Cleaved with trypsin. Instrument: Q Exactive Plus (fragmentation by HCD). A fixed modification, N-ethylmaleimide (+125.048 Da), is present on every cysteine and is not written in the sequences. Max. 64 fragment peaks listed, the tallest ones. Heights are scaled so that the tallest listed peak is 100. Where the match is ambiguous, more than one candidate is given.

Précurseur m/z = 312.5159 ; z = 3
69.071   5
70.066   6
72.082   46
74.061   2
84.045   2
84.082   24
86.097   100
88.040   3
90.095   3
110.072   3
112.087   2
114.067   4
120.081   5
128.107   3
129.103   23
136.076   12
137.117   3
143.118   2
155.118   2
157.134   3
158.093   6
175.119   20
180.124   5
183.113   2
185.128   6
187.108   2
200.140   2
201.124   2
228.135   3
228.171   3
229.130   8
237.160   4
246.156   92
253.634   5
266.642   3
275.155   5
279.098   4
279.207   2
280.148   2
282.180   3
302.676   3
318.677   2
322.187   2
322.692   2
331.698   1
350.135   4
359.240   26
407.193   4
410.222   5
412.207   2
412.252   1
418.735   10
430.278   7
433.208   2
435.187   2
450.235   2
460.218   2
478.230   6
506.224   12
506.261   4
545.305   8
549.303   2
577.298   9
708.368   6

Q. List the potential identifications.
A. VKYDAIAR
Confidence: very strong

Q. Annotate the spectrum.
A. 72.08 (imm(V)), 84.08 (imm(K-17)), 86.10 (imm(L/I)), 88.04 (imm(D)), 112.09 (imm(R-17)), 136.08 (imm(Y)), 157.13 (internal AI-28), 158.09 (y1-17), 175.12 (y1), 180.12 (y3(2+)), 185.13 (internal AI), 228.17 (b2), 229.13 (y2-17), 246.16 (y2), 253.63 (b4(2+)), 279.10 (internal YD), 280.15 (b5-18(2+)), 350.14 (internal YDA), 359.24 (y3), 407.19 (internal KYD), 410.22 (y7-17(2+)), 418.74 (y7(2+)), 430.28 (y4), 478.23 (internal KYDA), 506.26 (b4), 545.31 (y5), 549.30 (a5), 577.30 (b5), 708.37 (y6)

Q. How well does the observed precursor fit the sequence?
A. Computed m/z 312.5151, giving +2.4 ppm error.

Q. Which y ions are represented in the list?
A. y1, y2, y3, y4, y5, y6 and y7.

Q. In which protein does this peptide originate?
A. Puff-specific protein Bx42 (Bx42, P39736), residues 99 to 106.

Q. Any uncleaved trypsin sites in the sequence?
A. Cleavage did not occur after K2; the total is 1.